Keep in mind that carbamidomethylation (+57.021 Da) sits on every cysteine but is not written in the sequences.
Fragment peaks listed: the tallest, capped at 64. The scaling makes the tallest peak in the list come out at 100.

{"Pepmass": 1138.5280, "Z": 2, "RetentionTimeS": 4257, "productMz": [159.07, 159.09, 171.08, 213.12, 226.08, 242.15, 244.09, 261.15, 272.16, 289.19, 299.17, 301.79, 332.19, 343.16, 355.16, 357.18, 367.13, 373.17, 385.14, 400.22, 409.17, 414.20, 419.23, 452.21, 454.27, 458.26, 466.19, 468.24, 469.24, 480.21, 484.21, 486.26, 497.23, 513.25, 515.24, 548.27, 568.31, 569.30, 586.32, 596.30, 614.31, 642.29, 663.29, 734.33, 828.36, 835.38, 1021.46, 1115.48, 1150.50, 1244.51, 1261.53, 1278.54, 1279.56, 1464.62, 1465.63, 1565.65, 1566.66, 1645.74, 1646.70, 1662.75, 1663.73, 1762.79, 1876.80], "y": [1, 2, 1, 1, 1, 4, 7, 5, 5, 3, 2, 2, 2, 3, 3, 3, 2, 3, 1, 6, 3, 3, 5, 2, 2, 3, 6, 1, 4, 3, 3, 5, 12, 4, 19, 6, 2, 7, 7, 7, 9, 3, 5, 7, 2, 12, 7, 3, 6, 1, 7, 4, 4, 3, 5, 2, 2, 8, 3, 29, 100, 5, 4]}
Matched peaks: 261.15 (y3 +GGK), 332.19 (y4 +A), 419.23 (y5 +S), 548.27 (y6 +E), 663.29 (y7 +D), 734.33 (y8 +A), 835.38 (y9 +T), 1021.46 (y10 +W), 1150.50 (y11 +E), 1662.75 (y15), 159.07 (b2 +TG), 272.16 (b3 +L), 400.22 (b4 +Q), 515.24 (b5 +D), 614.31 (b6 +V), 1261.53 (y12-NH3), 497.23 (b5-H2O), 596.30 (b6-H2O), 586.32 (a6), 242.15 (int(LQ)), 244.09 (int(QD)), 299.17 (int(GLQ)), 343.16 (int(QDV)), 357.18 (int(LQD)), 414.20 (int(GLQD)), 642.29 (int(PTWQE)), 828.36 (int(PTWQEW)), 159.09 (imm(W))
Best hit: TGLQDVPTWQEWTADESAGGK, probability 0.99
Modifications: none | Precursor error: +0.9 ppm | Matched intensity: 48% | Bond coverage: 14 of 20 | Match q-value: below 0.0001 | Source protein: Probable Xaa-Pro aminopeptidase P (SMACR_08089, A0A8S8ZKU6) | Position in protein: 160-180 | Protein's organism: Sordaria macrospora | Precursor neutral mass: 2275.041 Da | Residues the ladder does not order: T1-G2, P7-Q10, G19-K21

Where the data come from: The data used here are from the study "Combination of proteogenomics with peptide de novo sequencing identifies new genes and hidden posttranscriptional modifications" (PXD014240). The specimen is from Sordaria macrospora. Cleavage enzyme: trypsin.